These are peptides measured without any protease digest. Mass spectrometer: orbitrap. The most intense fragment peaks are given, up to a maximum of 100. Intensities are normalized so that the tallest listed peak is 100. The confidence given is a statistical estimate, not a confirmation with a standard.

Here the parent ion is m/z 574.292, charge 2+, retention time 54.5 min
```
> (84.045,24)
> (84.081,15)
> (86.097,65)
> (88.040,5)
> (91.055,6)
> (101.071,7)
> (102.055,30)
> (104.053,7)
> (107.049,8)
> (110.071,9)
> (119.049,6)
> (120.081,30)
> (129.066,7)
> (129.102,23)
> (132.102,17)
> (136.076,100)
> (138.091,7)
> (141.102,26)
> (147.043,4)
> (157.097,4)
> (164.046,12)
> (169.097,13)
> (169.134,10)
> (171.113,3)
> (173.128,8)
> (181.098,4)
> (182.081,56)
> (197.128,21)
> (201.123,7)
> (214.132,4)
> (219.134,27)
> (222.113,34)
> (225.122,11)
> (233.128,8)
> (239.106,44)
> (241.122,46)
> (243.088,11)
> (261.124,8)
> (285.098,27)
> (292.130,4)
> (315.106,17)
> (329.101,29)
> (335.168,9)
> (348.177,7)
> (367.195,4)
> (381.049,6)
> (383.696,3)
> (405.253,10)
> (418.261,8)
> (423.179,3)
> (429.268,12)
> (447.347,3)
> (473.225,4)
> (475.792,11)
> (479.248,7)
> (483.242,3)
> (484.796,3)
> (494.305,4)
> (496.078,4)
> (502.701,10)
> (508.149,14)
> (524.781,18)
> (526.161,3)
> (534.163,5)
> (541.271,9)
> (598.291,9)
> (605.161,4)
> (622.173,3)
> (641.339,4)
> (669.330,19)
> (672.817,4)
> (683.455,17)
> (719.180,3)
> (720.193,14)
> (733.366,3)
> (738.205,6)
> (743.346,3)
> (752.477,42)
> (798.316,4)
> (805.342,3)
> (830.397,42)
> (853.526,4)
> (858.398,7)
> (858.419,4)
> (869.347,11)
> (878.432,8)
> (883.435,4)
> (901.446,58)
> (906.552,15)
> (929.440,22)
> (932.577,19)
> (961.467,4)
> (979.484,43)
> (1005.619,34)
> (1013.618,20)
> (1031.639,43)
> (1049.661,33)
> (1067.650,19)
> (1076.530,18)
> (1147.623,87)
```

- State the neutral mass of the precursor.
  It comes to 1146.569 Da, via (m/z − 1.00728) × 2.

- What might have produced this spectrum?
  APTDRQPYSL
Confidence in the match: 99%
Close rivals: none in contention

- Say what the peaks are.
  y1 = 132.10 | y2 = 219.13 | y4 = 479.25 | y7 = 878.43 | y8 = 979.48 | y9 = 1076.53 | b2 = 169.10 | b5 = 541.27 | b6 = 669.33 | b6(2+) = 335.17 | b7(2+) = 383.70 | b8 = 929.44 | y2-H2O = 201.12 | y8-H2O = 961.47 | a2 = 141.10 | a6 = 641.34 | a8 = 901.45 | int PTDRQ = 598.29 | imm(Q-NH3) = 84.05 | imm(L/I) = 86.10 | imm(D) = 88.04 | imm(Q) = 101.07 | imm(Y) = 136.08

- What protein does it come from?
  Pro-interleukin-16 (IL16, Q14005), residues 160 to 169.

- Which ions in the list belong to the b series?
  b2, b5, b6, b7 and b8.

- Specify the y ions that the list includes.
  y1, y2, y4, y7, y8 and y9.

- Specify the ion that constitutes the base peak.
  The annotation at m/z 136.076 is imm(Y), which stands for the immonium ion of tyrosine.